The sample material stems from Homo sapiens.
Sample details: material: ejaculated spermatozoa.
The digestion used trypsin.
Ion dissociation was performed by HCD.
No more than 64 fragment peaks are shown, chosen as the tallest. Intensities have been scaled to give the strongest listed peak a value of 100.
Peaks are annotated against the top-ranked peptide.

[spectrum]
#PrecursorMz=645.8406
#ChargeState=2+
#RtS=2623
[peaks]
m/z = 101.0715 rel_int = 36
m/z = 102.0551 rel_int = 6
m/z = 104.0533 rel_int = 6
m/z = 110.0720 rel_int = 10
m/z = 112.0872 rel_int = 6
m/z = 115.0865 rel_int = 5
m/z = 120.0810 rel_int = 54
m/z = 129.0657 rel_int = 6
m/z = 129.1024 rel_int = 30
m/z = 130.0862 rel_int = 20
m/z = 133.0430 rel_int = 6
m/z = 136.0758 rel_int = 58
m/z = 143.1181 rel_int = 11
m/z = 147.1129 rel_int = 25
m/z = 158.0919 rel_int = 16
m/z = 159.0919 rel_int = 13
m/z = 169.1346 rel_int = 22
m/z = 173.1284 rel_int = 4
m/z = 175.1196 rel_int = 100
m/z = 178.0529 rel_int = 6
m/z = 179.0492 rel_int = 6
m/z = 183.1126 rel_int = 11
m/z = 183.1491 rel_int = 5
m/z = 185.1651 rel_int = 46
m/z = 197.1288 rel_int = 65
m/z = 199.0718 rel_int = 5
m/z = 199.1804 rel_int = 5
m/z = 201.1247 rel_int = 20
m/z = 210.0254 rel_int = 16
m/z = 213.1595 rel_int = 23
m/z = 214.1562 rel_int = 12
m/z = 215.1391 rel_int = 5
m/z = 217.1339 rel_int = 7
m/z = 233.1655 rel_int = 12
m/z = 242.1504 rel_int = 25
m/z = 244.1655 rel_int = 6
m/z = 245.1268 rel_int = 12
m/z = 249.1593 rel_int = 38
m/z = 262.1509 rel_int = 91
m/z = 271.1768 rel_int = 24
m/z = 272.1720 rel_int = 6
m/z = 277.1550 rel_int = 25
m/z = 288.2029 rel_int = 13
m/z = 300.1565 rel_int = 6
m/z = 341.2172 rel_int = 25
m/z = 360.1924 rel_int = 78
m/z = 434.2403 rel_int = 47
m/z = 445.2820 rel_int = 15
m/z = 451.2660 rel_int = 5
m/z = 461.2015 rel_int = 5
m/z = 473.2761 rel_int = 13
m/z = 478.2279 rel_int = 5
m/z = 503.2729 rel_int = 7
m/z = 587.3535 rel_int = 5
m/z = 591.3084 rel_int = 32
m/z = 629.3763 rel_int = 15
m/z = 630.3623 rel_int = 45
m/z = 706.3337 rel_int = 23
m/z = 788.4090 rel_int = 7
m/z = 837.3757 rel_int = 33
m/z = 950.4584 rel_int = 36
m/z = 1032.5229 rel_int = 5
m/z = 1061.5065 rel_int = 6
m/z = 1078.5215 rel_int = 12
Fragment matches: 101.0715 imm(Q); 104.0533 imm(M); 112.0872 imm(R-NH3); 158.0919 y_1-NH3; 175.1196 y_1; 185.1651 a_2; 213.1595 b_2; 245.1268 y_2-NH3; 262.1509 y_2; 341.2172 b_3; 461.2015 y_4-NH3; 478.2279 y_4; 591.3084 y_5; 706.3337 y_6; 837.3757 y_7; 950.4584 y_8; 1078.5215 y_9
Best hit: VLQLMN(deam)LTDSR (confidence 0.99)
Formula: C54H95N15O19S
Monoisotopic mass: 1289.6649 Da
Mass error: +1.3 ppm
Explained intensity: 38%
Species: Homo sapiens
Observed mass: 1289.667 Da